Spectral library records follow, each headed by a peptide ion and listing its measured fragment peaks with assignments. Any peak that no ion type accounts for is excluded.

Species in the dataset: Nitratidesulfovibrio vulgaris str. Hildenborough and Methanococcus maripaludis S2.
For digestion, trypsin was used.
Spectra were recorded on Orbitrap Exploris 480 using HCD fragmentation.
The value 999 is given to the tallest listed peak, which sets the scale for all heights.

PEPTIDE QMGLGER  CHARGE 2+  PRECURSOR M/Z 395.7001
101.071 64 a1
102.054 18 imm(E)
104.053 45 imm(M)
112.086 17 imm(R-NH3)
143.118 121 int. GL-CO
158.093 50 y1-NH3
171.114 35 int. GL
175.120 247 y1
187.073 25 int. GE
228.134 16 int. GLG
232.113 57 a2
237.636 23 y4++
242.097 86 b2-H2O
243.081 81 b2-NH3
260.107 19 b2
299.117 17 b3-H2O
300.102 24 b3-NH3
304.164 38 y2
343.173 14 y3-H2O
344.157 47 y3-NH3
361.184 674 y3
386.693 723 precursor-H2O++
412.204 20 b4-H2O
469.227 15 b5-H2O
474.269 112 y4
513.278 11 y5-H2O
514.264 45 y5-NH3
531.291 999 y5
598.270 24 b6-H2O
662.331 167 y6
P(correct): 99%

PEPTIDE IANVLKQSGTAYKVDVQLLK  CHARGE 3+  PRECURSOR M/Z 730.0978
101.071 65 imm(Q)
129.102 999 y1-H2O
130.087 163 y1-NH3
136.076 289 imm(Y)
147.113 415 y1
157.134 281 a2
185.129 339 b2
186.088 78 int. AN
186.123 127 int. NV-CO
214.119 121 int. NV
242.188 96 y2-H2O
260.197 298 y2
285.157 109 int. ANV
292.166 102 int. YK
299.172 570 b3
327.204 66 int. NVL
343.159 78 int. DVQ
370.246 302 a4
373.281 124 y3
398.240 449 b4
456.245 70 int. DVQL
471.803 141 y8++
483.331 84 y4-H2O
497.791 58 b10-H2O++
501.340 99 y4
511.325 131 b5
533.309 65 b11-H2O++
553.336 126 y9++
588.853 72 y10++
600.414 239 y5
639.381 70 y11++
668.726 269 y18+++
669.056 361 y18+++ iso1
692.404 398 y19+++
711.406 109 y13++
711.913 124 y13++ iso1
715.436 340 y6
724.093 104 precursor-H2O+++
724.424 227 precursor-NH3+++
737.428 80 b14++
766.428 112 y14-H2O++
766.926 194 y14-NH3++
775.435 344 y14++
794.941 120 b15++
814.506 701 y7
830.479 63 y15-H2O++
839.483 587 y15++
844.477 92 b16++
854.508 64 b8
896.026 632 y16++
899.495 65 b17-H2O++
908.508 216 b17++
911.533 57 b9
942.601 327 y8
945.551 346 y17++
965.043 154 b18++
994.073 63 y18-NH3++
994.570 126 b10-H2O
1002.582 317 y18++
1012.579 90 b10
1038.106 180 y19++
1065.618 55 b11-H2O
1083.615 156 b11
1105.660 207 y9
1176.707 91 y10
1246.684 151 b12
1334.766 54 y12
1421.809 77 y13
P(correct): 99%

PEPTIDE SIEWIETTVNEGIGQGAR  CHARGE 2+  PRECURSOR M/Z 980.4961
159.092 173 imm(W)
173.129 232 a2
175.120 74 y1
201.124 277 b2
243.134 61 int. IE
272.176 107 int. WI-CO
288.135 52 int. EW-CO
298.118 62 int. EW-H2O
300.171 49 int. WI
303.178 116 y3
312.157 38 b3-H2O
316.130 177 int. EW
330.167 459 b3
411.202 48 int. IEW-H2O
429.214 133 int. IEW
431.235 43 y4
488.258 431 y5
498.234 85 b4-H2O
516.247 434 b4
601.339 101 y6
611.322 86 b5-H2O
629.337 196 b5
658.364 315 y7
730.381 50 a6
740.365 41 b6-H2O
758.373 61 b6
787.407 160 y8
859.419 44 b7
883.441 28 y9-H2O
884.427 43 y9-NH3
901.452 586 y9
942.455 46 b8-H2O
1000.520 377 y10
1041.536 32 b9-H2O
1083.564 43 y11-H2O
1101.568 467 y11
1185.590 52 y12-NH3
1202.616 626 y12
1313.646 139 y13-H2O
1331.659 999 y13
1444.745 405 y14
P(correct): 99%

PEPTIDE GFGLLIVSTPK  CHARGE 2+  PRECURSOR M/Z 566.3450
120.081 308 imm(F)
129.103 45 y1-H2O
130.086 14 y1-NH3
143.118 105 int. GL-CO
147.113 42 y1
171.114 41 int. GL
177.103 827 a2
199.180 52 int. LL-CO
205.098 328 b2
213.161 18 int. IV
226.155 59 y2-H2O
227.176 80 int. LL
244.166 420 y2
262.119 780 b3
284.197 86 int. GLL
318.183 31 int. FGL
326.245 37 int. LIV
327.202 23 y3-H2O
345.215 163 y3
347.208 347 a4
357.193 13 b4-H2O
375.204 219 b4
397.281 36 int. GLLI
414.237 45 y4-H2O
432.245 163 y4
460.293 170 a5
470.282 21 b5-H2O
488.287 100 b5
531.315 485 y5
557.337 149 precursor-H2O++
644.399 870 y6
739.472 23 y7-H2O
757.484 999 y7
870.569 120 y8
909.579 18 y9-H2O
927.590 692 y9
P(correct): 99%

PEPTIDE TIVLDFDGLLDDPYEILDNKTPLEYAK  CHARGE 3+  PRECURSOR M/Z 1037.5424
120.081 75 imm(F)
129.102 123 y1-H2O
136.076 69 imm(Y)
147.113 47 y1
185.166 170 int. IV-CO
187.145 879 a2
197.129 48 b2-H2O
213.160 125 int. IV
215.140 999 b2
218.151 57 y2
229.120 58 int. LD
263.102 41 int. DF
286.141 74 int. DGL
296.198 43 b3-H2O
314.208 664 b3
328.188 186 int. VLD
340.189 42 int. PLE
381.214 149 y3
390.167 62 int. PYE
399.224 56 int. DGLL
427.295 49 b4
435.150 45 int. DFDG
503.248 94 int. PYEI
510.256 100 y4
524.307 60 b5-H2O
542.324 130 b5
720.394 409 y6
767.420 45 y13++
821.439 185 y7
843.415 55 b8-H2O
861.434 58 b8
897.474 473 y15++
949.533 58 y8
954.984 210 y16++
974.526 40 b9
1012.499 265 y17++
1031.526 38 precursor-H2O+++
1060.524 37 y18-NH3++
1063.584 230 y9
1069.048 402 y18++
1125.571 96 y19++
1145.573 41 b20++
1154.098 316 y20++
1178.609 158 y10
1203.105 43 y21-NH3++
1211.610 297 y21++
1274.675 43 y11-NH3
1276.644 58 y22-NH3++
1285.162 139 y22++
1291.699 234 y11
1333.668 37 y23-H2O++
1334.159 65 y23-NH3++
1342.663 288 y23++
1399.203 149 y24++
1404.778 112 y12
1448.730 80 y25++
1533.826 42 y13
1793.921 106 y15
P(correct): 99%

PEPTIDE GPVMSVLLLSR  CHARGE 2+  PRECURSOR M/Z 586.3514
104.053 13 imm(M)
127.087 320 a2
155.082 567 b2
169.134 87 int. PV-CO
175.120 64 y1
197.129 48 int. PV
199.181 15 int. LL-CO
201.124 19 int. LS
226.156 148 a3
227.177 12 int. LL
236.140 27 b3-H2O
245.126 19 y2-NH3
254.151 388 b3
262.152 61 y2
300.139 13 int. VMS-H2O
300.193 15 int. SVL
318.151 14 int. VMS
328.170 11 int. PVM
357.196 56 a4
358.211 23 y3-NH3
375.236 90 y3
385.192 55 b4
413.277 12 int. SVLL
431.232 12 int. MSVL
444.226 12 a5
454.215 15 b5-H2O
472.223 27 b5
488.322 175 y4
553.284 15 b6-H2O
557.836 24 y10++
601.406 330 y5
666.368 12 b7-H2O
684.381 11 b7
700.474 268 y6
769.498 28 y7-H2O
787.507 922 y7
900.541 49 y8-H2O
918.548 999 y8
999.604 15 y9-H2O
1017.617 294 y9
P(correct): 99%